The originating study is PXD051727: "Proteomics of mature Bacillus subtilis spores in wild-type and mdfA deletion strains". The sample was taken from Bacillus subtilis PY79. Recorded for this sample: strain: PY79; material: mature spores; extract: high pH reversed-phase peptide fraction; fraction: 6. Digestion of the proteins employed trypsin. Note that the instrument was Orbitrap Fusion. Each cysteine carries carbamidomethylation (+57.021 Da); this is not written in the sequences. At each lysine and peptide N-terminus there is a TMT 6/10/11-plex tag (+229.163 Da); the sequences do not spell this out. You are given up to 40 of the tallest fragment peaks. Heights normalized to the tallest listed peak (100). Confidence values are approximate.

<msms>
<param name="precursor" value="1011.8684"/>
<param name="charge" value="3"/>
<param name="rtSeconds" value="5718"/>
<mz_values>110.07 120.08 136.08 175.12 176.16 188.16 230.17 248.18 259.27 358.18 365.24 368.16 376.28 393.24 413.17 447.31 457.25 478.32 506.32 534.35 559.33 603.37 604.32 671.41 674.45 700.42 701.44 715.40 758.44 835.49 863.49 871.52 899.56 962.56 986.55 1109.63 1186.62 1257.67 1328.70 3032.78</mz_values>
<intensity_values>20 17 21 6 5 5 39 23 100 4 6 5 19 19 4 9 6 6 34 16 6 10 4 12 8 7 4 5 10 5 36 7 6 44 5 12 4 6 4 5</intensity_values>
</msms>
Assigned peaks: 376.28 y1 +K, 447.31 y2 +A, 534.35 y3 +S, 671.41 y4 +H, 758.44 y5 +S, 871.52 y6 +I, 986.55 y7 +D, 1186.62 y9 +AE, 1257.67 y10 +A, 1328.70 y11 +A, 393.24 b1 +Y, 506.32 b2 +L, 603.37 b3 +P, 700.42 b4 +P, 863.49 b5 +Y, 962.56 b6 +V, 1109.63 b7 +F, 365.24 a1, 478.32 a2, 835.49 a5, 358.18 internal PPY, 368.16 internal FYG, 457.25 internal PPYV, 604.32 internal PPYVF, 110.07 immonium H, 120.08 immonium F, 136.08 immonium Y, 230.17 intact tag
Plausible peptides:
1) YLPPYVFYGVNYAAAEDISHSAK 99%
Molecular formula: C138[13C]8H211N29[15N]2O39 | Theoretical neutral mass: 3032.5690 Da | Precursor mass error: +4.7 ppm | Matched intensity: 69% | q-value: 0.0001 | Protein match: General stress protein 14 (ywrO, P80871) | Protein positions: 142-164 | Species: Bacillus subtilis